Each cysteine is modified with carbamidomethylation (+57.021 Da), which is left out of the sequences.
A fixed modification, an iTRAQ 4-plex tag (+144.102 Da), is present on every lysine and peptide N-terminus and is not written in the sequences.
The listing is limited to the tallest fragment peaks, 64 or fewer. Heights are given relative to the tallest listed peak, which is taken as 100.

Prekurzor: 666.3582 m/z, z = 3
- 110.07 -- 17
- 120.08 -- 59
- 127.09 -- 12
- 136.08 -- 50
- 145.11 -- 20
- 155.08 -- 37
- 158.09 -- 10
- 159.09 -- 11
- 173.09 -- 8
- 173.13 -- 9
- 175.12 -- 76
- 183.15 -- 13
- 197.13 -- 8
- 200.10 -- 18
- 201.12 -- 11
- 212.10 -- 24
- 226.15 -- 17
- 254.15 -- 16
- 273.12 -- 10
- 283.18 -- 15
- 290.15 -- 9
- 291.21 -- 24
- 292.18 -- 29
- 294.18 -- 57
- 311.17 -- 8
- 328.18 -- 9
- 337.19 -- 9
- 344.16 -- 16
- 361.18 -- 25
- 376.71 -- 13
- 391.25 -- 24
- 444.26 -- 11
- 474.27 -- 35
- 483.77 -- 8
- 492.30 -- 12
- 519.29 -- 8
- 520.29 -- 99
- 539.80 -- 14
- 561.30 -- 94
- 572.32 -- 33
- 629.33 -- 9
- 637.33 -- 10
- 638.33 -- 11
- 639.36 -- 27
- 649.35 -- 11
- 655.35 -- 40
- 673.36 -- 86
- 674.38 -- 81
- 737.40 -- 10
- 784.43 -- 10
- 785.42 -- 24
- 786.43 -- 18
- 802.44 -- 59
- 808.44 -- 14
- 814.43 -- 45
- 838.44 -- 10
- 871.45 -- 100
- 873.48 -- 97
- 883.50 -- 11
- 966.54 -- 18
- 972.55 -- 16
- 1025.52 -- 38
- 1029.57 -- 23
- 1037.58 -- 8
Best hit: FVEFFGPGVAQLSIADR, 99%
Modified residues: only the fixed ones | Formula: C91[13C]3H141N22[15N]O25 | Precursor error: -0.6 ppm | Bond coverage: 15 of 16 | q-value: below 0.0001 | Protein: Cytoplasmic aconitate hydratase (Aco1, P28271) | Position in protein: 277-293 | Taxon: Mus musculus | Neutral mass: 1996.053 Da
Ion assignments:
- 120.08: F immonium
- 127.09: internal GP-CO
- 145.11: cleaved tag
- 155.08: internal GP
- 158.09: y(1)-NH3
- 173.13: internal LS-CO
- 175.12: y(1)
- 200.10: internal AQ
- 201.12: internal LS
- 212.10: internal GPG
- 254.15: internal PGV
- 273.12: y(2)-NH3
- 290.15: y(2)
- 292.18: b(1)
- 311.17: internal GPGV
- 344.16: y(3)-NH3
- 361.18: y(3)
- 391.25: b(2)
- 474.27: y(4)
- 492.30: a(3)
- 520.29: b(3)
- 561.30: y(5)
- 649.35: b(4)-H2O
- 674.38: y(6)
- 784.43: y(7)-H2O
- 785.42: y(7)-NH3
- 786.43: a(5)
- 802.44: y(7)
- 814.43: b(5)
- 871.45: b(6)
- 873.48: y(8)
- 972.55: y(9)
- 1025.52: b(8)
- 1029.57: y(10)

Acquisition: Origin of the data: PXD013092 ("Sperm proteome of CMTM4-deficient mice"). Sampled organism(s): Mus musculus. Sample details: material: sperm; itraq mix: Cmtm4 knockout and wild type. Protease used: trypsin. Acquisition instrument: Q Exactive.